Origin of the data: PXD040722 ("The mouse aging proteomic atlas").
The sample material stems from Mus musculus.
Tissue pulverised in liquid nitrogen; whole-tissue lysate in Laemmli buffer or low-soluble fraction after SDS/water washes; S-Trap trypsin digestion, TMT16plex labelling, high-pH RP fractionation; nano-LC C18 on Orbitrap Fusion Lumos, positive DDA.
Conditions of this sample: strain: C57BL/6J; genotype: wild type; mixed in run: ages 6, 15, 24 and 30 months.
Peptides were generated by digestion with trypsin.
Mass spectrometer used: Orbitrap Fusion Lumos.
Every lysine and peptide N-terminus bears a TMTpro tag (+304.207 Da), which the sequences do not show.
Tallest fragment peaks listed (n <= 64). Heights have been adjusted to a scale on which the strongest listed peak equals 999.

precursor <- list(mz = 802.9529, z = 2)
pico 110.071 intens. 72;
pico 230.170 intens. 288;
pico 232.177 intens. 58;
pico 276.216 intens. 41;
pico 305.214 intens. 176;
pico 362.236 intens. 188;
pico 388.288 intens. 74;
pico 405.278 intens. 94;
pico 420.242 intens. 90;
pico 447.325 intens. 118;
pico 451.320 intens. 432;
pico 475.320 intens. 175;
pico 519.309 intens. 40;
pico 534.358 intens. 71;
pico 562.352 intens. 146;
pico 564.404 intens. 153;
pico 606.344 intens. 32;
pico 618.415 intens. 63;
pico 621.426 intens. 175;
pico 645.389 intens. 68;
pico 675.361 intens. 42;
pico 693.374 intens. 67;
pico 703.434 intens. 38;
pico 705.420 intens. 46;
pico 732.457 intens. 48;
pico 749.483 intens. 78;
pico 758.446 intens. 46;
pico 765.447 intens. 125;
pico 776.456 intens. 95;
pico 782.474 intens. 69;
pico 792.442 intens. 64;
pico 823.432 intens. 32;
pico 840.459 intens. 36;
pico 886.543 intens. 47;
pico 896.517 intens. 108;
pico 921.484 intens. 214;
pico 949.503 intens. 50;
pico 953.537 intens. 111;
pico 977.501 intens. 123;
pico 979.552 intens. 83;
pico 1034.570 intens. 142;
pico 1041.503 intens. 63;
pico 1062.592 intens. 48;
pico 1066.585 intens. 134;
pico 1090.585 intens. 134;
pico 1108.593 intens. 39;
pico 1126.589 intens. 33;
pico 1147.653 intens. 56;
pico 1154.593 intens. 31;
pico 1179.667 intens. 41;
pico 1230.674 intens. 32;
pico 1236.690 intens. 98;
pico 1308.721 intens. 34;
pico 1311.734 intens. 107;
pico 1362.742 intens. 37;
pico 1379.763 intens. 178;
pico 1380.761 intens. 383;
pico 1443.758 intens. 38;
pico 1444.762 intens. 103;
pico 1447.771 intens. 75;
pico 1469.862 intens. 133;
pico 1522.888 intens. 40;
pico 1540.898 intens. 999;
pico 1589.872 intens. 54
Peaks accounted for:
| m/z | ion |
|---|---|
| 451.320 | y1 +K |
| 564.404 | y2 +L |
| 782.474 | y3 +W[+31.9898] |
| 896.517 | y4 +N |
| 362.236 | b1 +G |
| 475.320 | b2 +L |
| 562.352 | b3 +S |
| 823.432 | b5 +M[+15.9949]N |
| 1041.503 | b6 +W[+31.9898] |
| 1154.593 | b7 +L |
| 765.447 | y3-NH3 |
| 979.552 | y5-CH4SO |
| 1066.585 | y6-CH4SO |
| 1179.667 | y7-CH4SO |
| 645.389 | b4-CH4SO |
| 977.501 | b6-CH4SO |
| 1090.585 | b7-CH4SO |
| 447.325 | a2 |
| 534.358 | a3 |
| 1126.589 | a7 |
| 305.214 | intact tag |
Sequences that fit:
- GLSM[+15.9949]NW[+31.9898]LK | very likely
Elemental formula: C59[13C]14H119N13[15N]4O20S
Mass error: +1.5 ppm
Cleavages seen: 7 of 7
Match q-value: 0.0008
Residues whose order the peaks leave open: none